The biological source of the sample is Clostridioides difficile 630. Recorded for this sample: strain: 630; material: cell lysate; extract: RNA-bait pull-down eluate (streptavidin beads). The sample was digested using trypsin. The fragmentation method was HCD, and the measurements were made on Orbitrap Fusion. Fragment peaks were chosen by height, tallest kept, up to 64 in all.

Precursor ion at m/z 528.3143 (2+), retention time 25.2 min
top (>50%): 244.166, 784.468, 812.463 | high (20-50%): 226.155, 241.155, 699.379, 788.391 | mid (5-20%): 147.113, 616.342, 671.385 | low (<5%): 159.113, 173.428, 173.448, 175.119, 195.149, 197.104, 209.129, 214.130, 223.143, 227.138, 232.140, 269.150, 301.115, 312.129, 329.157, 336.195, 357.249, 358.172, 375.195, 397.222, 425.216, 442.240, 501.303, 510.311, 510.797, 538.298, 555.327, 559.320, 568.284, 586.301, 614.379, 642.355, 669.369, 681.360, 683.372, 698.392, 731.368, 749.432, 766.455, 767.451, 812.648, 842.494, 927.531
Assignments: 147.113 (y1 +K); 244.166 (y2 +P); 357.249 (y3 +L); 501.303 (y5 +SG); 842.494 (y8 +DLI); 214.130 (b2 +GR); 329.157 (b3 +D); 442.240 (b4 +L); 555.327 (b5 +I); 642.355 (b6 +S); 699.379 (b7 +G); 812.463 (b8 +L); 226.155 (y2-H2O); 227.138 (y2-NH3); 197.104 (b2-NH3); 312.129 (b3-NH3); 425.216 (b4-NH3); 538.298 (b5-NH3); 671.385 (a7); 784.468 (a8)
Candidates, best first:
- GRDLISGLPK [99%]
Formula: C46H82N14O14; Monoisotopic mass: 1054.6135 Da; Error: +0.5 ppm; From protein: Cell shape-determining protein MreB (mreB2, Q18B05); Species: Clostridioides difficile